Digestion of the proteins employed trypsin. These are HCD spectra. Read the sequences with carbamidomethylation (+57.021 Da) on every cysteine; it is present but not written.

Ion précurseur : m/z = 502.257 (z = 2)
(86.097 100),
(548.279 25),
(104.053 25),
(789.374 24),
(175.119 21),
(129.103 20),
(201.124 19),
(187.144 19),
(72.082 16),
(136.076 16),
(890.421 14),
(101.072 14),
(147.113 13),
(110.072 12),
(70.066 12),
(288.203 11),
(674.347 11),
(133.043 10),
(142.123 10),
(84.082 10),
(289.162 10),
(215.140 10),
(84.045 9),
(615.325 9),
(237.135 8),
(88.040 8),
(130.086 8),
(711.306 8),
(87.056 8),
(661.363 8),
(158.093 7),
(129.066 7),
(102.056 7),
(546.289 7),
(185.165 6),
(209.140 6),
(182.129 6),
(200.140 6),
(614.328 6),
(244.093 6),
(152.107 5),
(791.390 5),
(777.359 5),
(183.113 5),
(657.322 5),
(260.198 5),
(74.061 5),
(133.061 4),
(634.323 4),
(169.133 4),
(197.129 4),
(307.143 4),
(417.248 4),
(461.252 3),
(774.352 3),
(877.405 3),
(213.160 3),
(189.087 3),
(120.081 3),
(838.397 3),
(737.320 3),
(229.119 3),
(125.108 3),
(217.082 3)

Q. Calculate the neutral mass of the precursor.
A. 1002.499 Da [(m/z − 1.00728) × 2].

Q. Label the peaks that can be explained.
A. y1 = 175.12, y2 = 288.20, y3 = 417.25, y4 = 546.29, y5 = 674.35, y6 = 789.37, y7 = 890.42, b2 = 215.14, y1-NH3 = 158.09, y5-NH3 = 657.32, b2-H2O = 197.13, a2 = 187.14, immonium T = 74.06, immonium E-H2O = 84.05, immonium L/I = 86.10, immonium D = 88.04, immonium Q = 101.07, immonium E = 102.06

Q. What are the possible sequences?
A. {"LTDQEELR": "99%"}

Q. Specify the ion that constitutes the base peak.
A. Assignment for m/z 86.097: immonium L/I, i.e. the immonium ion of leucine or isoleucine.

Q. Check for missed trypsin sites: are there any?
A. The peptide contains none.

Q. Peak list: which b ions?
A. b2.